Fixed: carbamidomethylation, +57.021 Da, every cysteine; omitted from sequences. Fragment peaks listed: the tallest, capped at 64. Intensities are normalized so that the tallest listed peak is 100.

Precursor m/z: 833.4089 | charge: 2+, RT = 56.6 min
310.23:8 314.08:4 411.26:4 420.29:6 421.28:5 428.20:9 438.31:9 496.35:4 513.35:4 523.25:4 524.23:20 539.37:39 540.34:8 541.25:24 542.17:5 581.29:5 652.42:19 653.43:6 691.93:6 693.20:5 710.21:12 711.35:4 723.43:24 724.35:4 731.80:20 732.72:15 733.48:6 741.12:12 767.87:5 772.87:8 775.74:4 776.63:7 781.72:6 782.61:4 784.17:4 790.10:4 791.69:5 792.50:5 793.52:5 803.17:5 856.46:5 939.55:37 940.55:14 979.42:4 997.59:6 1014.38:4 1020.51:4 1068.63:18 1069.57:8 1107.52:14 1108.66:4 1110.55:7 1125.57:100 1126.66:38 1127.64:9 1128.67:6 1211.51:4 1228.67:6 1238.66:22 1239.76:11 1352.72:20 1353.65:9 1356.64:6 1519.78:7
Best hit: NAQNLGEESALTQYK (99%)
Modified residues: none
Elemental formula: C70H112N20O27
Theoretical neutral mass: 1664.8006 Da
Error: +1.6 ppm
Matched intensity: 78%
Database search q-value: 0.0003
Species: Mesomycoplasma hyopneumoniae
Precursor neutral mass: 1664.803 Da
Order not fixed by the main ion series: none
Fragment annotation:
310.23,y2+ +YK
438.31,y3+ +Q
539.37,y4+ +T
652.42,y5+ +L
723.43,y6+ +A
939.55,y8+ +ES
1068.63,y9+ +E
1125.57,y10+ +G
1238.66,y11+ +L
1352.72,y12+ +N
741.12,y13++ +Q
776.63,y14++ +A
314.08,b3+ +NAQ
428.20,b4+ +N
541.25,b5+ +L
856.46,b8+ +GEE
1014.38,b10+ +SA
1228.67,b12+ +LT
1356.64,b13+ +Q
1519.78,b14+ +Y
420.29,y3-H2O+
792.50,y7-H2O+
1107.52,y10-H2O+
411.26,b4-NH3+
523.25,b5-H2O+
524.23,b5-NH3+
581.29,b6-NH3+
997.59,b10-NH3+
1110.55,b11-NH3+
1211.51,b12-NH3+
513.35,a5+
540.34,y4+ isotope
542.17,b5+ isotope
653.43,y5+ isotope
724.35,y6+ isotope
940.55,y8+ isotope
1069.57,y9+ isotope
1126.66,y10+ isotope
1239.76,y11+ isotope
1353.65,y12+ isotope

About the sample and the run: Species listed for the study: Mesomycoplasma hyopneumoniae 232 and Mycoplasma feriruminatoris. Proteolytic enzyme: trypsin. Fragmentation: CID; instrument: LTQ Orbitrap Velos. MS2 resolution: low (0.5 m/z tolerance).